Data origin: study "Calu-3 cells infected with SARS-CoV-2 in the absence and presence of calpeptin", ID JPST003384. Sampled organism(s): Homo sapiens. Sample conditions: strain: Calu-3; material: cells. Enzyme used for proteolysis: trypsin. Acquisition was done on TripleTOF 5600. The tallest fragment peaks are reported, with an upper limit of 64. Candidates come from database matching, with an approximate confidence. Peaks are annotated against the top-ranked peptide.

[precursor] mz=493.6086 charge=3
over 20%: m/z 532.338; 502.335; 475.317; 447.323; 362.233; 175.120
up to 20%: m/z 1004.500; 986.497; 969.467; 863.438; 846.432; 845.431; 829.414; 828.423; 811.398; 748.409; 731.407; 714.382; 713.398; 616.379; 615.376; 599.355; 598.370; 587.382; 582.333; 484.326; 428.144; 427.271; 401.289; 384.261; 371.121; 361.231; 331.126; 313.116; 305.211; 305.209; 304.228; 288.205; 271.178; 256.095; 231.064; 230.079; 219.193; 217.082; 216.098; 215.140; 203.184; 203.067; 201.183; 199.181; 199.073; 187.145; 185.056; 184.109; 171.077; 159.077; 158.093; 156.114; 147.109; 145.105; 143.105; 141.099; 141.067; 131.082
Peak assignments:
m/z 175.120: y1 +R
m/z 288.205: y2 +I
m/z 401.289: y3 +L
m/z 502.335: y4 +T
m/z 616.379: y5 +N
m/z 731.407: y6 +D
m/z 846.432: y7 +D
m/z 1004.500: y9 +GT
m/z 362.233: b1 +[+304.2054]-G
m/z 475.317: b2 +L
m/z 532.338: b3 +G
m/z 748.409: b5 +TD
m/z 863.438: b6 +D
m/z 158.093: y1-NH3
m/z 271.178: y2-NH3
m/z 384.261: y3-NH3
m/z 484.326: y4-H2O
m/z 598.370: y5-H2O
m/z 599.355: y5-NH3
m/z 713.398: y6-H2O
m/z 714.382: y6-NH3
m/z 828.423: y7-H2O
m/z 829.414: y7-NH3
m/z 986.497: y9-H2O
m/z 615.376: b4-H2O
m/z 845.431: b6-H2O
m/z 447.323: a2
m/z 131.082: int(GT-CO)
m/z 141.067: int(GT-H2O)
m/z 159.077: int(GT)
m/z 187.145: int(TL-CO)
m/z 199.073: int(TD-H2O)
m/z 215.140: int(TL)
m/z 216.098: int(NT)
m/z 217.082: int(TD)
m/z 230.079: int(DN)
m/z 313.116: int(DNT-H2O)
m/z 331.126: int(DNT)
m/z 305.211: intact tag
Proposed peptides: {"[+304.2054]-GLGTDDNTLIR": 0.99}
Mods: an iTRAQ 8-plex tag on the N-terminus
Theoretical neutral mass: 1477.8043 Da
Explained intensity: 81%
Neutral mass: 1477.804 Da
Residues the ladder does not order: none